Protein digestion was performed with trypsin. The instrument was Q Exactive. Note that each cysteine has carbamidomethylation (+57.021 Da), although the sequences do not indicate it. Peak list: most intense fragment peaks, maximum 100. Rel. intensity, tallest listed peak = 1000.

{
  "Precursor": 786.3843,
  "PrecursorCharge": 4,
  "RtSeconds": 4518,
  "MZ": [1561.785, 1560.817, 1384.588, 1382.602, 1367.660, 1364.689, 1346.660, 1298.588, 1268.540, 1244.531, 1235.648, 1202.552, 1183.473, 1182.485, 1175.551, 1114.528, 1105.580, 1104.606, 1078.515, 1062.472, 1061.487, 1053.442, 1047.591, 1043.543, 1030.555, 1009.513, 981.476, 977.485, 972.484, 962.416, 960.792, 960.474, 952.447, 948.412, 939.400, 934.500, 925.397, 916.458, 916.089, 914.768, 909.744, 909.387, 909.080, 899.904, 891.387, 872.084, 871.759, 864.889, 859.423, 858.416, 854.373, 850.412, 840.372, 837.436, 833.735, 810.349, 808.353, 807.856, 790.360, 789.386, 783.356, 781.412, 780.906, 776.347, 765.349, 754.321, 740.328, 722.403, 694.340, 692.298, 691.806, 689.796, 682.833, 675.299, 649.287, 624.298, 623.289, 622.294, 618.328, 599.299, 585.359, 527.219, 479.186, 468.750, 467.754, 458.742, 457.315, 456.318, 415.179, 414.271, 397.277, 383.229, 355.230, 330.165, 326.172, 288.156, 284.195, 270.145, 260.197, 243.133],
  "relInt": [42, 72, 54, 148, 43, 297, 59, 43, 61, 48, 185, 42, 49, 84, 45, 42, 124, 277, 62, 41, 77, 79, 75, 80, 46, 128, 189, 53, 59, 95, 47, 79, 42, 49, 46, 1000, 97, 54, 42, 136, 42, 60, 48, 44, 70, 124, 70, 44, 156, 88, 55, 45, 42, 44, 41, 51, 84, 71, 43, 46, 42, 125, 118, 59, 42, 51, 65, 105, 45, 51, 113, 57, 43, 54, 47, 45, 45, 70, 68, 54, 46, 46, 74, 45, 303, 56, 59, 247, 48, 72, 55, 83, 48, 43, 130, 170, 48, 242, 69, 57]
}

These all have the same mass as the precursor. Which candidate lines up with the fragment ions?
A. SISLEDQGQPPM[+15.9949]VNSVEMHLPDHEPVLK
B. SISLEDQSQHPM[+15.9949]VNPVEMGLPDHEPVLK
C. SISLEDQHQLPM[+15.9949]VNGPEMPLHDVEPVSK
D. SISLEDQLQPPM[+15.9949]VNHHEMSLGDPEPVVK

Answer B: SISLEDQSQHPM[+15.9949]VNPVEMGLPDHEPVLK.

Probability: 99%
Interpreted peaks: int(LE) (243.133), y2 (260.197), b3-18 (270.145), b3 (288.156), int(PVE) (326.172), int(SLE) (330.165), b4-18 (383.229), y4 (456.318), y8-18^2 (458.742), y8^2 (467.754), int(PDHE) (479.186), y5 (585.359), y11^2 (618.328), y14^2 (780.906), y14^2 13C (781.412), b14-17^2 (783.356), y7 (837.436), y23^3 (871.759), y24^3 (914.768), y8 (934.500), y25^3 (952.447), y26^3 (981.476), y18^2 (1009.513), y9-17 (1030.555), y9 (1047.591), y10 (1104.606), b22-17^2 (1202.552), y11 (1235.648), y12-18 (1346.660), y12 (1364.689), y14 (1560.817)